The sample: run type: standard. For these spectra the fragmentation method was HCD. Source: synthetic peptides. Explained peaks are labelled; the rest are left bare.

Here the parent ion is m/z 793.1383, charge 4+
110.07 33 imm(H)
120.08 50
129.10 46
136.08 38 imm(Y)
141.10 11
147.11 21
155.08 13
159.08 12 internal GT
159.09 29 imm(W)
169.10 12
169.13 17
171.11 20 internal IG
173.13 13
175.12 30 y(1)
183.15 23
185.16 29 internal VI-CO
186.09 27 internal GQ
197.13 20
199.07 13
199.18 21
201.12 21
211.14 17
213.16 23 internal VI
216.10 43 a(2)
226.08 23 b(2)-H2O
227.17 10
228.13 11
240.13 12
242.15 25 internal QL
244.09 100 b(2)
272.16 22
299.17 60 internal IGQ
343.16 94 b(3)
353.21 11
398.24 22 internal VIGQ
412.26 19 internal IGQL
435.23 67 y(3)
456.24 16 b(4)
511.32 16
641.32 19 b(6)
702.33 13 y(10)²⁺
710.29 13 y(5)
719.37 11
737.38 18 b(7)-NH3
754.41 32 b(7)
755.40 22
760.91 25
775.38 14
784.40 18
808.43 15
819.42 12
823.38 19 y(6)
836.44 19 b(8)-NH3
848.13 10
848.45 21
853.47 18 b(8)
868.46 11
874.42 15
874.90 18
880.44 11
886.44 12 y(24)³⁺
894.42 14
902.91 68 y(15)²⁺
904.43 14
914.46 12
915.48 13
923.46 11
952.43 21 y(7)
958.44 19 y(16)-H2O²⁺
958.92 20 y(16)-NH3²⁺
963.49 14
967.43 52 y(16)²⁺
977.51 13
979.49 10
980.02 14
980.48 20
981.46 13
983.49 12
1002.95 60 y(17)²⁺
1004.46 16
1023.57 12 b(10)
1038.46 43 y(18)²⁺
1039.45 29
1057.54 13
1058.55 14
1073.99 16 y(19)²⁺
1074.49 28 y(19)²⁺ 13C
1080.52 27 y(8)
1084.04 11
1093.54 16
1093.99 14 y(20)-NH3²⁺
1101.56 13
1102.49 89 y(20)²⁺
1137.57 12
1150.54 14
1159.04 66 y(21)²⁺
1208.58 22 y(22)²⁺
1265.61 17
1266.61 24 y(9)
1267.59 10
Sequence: NEVIGQLVLGAAAEGTGGEHWKEIC[Carbamidomethyl]DYPR
Assignment confidence: 99%
Chemical formula: C138H213N39O45S; Calculated mass: 3168.5298 Da; Precursor mass error: -1.8 ppm; Matched intensity: 62%; Precursor neutral mass: 3168.524 Da; Residues whose order the peaks leave open: N1-E2, G15-E19, C25-D26, Y27-P28